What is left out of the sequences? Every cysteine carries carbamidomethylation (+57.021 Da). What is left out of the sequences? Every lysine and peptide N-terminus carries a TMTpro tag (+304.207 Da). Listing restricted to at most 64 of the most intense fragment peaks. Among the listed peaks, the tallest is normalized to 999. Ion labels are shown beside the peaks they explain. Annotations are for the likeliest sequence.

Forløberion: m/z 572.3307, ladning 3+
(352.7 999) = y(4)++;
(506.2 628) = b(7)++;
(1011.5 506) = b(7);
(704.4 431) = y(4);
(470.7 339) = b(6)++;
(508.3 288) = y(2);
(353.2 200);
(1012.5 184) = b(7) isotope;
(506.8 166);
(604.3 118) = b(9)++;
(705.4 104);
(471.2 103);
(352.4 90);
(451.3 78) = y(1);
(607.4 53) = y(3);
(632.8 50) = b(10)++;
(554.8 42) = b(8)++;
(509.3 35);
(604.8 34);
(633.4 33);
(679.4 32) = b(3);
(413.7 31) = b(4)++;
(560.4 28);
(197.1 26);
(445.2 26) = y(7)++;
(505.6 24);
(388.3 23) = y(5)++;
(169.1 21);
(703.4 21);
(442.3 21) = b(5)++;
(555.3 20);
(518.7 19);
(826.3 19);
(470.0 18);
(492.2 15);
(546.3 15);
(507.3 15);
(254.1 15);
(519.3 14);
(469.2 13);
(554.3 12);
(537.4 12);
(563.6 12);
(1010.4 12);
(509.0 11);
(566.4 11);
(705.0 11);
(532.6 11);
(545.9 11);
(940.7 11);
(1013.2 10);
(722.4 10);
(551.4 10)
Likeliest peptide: NPYFGGAPVGK (confident)
Mods: only the fixed ones | Formula: C68[13C]14H125N15[15N]4O20 | Calculated mass: 1713.9699 Da | Protein match: Putative sugar binding secreted protein (KY5_2940, A0A291Q8S2)

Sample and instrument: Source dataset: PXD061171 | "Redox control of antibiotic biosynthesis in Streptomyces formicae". In terms of species, the sample is from Streptomyces formicae. The sample: material: whole-cell biomass; medium: SFM agar; time: 5 days growth. The proteins had been digested by trypsin. The measurements used Orbitrap Eclipse as the mass spectrometer and CID for fragmentation. MS2 resolution: low (0.5 m/z tolerance).